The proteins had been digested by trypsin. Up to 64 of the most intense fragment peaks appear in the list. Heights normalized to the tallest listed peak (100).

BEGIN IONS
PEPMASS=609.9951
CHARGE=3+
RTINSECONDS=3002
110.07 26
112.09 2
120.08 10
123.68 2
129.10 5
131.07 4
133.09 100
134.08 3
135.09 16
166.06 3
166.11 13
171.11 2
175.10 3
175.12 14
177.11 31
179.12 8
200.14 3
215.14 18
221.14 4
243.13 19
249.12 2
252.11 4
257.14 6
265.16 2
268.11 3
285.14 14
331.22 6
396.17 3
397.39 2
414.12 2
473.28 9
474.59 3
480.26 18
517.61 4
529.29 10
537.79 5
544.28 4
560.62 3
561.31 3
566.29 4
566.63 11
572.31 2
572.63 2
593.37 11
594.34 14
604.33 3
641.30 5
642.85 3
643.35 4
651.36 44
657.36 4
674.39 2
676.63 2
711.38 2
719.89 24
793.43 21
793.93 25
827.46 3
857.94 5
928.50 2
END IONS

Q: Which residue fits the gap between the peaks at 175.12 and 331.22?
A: The distance between the peaks is 156.10, which fits the residue mass of arginine (R), 156.10.

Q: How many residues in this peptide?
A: 15 residues in total.

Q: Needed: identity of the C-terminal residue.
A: Arginine (R)

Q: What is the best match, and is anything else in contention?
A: LEFHNIETGIITERR
Estimated probability: 0.99

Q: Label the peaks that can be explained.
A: 110.07 = immonium H, 112.09 = immonium R-NH3, 120.08 = immonium F, 166.11 = y2++, 171.11 = internal GI, 175.12 = y1+, 215.14 = a2+, 243.13 = b2+, 252.11 = internal HN, 257.14 = internal FH-CO, 285.14 = internal FH, 331.22 = y2+, 473.28 = y8++, 480.26 = y12+++, 529.29 = y9-NH3++, 537.79 = y9++, 544.28 = y4-NH3+, 561.31 = y4+, 594.34 = y10++, 604.33 = prec-NH3+++, 641.30 = b5+, 642.85 = y11-NH3++, 643.35 = y11-NH3++ iso1, 651.36 = y11++, 657.36 = y5-NH3+, 674.39 = y5+, 711.38 = y12-NH3++, 719.89 = y12++, 793.43 = y13++, 793.93 = y13++ iso1, 827.46 = y7-NH3+, 857.94 = y14++, 928.50 = y8-NH3+